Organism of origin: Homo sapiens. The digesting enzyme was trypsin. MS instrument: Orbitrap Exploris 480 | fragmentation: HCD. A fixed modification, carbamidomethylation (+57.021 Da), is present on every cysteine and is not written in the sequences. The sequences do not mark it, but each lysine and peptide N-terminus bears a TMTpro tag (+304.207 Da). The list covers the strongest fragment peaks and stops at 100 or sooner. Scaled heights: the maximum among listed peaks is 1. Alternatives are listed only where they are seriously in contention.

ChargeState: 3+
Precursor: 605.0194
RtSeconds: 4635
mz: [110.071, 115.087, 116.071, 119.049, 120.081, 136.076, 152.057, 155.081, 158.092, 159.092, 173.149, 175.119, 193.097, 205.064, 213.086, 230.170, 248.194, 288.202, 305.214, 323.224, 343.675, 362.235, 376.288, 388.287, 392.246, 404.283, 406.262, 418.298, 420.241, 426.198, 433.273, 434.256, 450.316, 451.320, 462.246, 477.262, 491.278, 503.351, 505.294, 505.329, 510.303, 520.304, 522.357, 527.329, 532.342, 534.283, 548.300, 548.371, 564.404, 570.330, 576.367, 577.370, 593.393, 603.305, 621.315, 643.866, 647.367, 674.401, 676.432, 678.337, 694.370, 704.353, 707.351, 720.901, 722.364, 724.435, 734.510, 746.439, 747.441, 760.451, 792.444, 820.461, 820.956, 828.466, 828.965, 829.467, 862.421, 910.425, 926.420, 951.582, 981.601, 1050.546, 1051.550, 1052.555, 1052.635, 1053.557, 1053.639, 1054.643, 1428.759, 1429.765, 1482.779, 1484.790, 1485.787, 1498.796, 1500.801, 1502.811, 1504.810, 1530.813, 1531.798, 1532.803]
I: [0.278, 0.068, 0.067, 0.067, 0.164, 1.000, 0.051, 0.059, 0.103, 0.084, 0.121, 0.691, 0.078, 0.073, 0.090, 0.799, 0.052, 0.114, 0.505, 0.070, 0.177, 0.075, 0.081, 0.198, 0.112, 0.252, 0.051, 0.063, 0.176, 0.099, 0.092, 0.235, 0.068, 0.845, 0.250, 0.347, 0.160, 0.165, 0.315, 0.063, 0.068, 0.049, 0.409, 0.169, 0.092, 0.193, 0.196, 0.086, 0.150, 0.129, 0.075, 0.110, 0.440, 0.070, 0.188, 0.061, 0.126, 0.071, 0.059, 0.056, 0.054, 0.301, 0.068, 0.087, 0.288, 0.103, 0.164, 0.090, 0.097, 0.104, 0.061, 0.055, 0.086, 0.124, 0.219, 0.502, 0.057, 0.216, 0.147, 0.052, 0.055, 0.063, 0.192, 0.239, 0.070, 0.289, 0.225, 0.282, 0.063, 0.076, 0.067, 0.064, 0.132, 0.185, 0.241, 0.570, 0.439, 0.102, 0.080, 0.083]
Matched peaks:
175.119: y1 +R
527.329: y5
674.401: y6 +F
392.246: b1 +S
707.351: b4 +GEE
570.330: b5²⁺ +K
643.866: b6²⁺ +F
720.901: b8²⁺ +PG
158.092: y1-NH3
510.303: y5-NH3
120.081: Imm-F
305.214: whole tag
Ranked matches:
#1 SGEEKFPGVVR (very likely)
PTMs: only the fixed ones
Monoisotopic mass: 1812.0391 Da
Backbone bonds with an ion: 6 of 10
Source protein: Ubiquitin carboxyl-terminal hydrolase CYLD (CYLD, Q9NQC7)
Protein positions: 137-147
Protein's organism: Homo sapiens
Observed mass: 1812.036 Da
Stretches of unproven order: G2-E4, P7-G8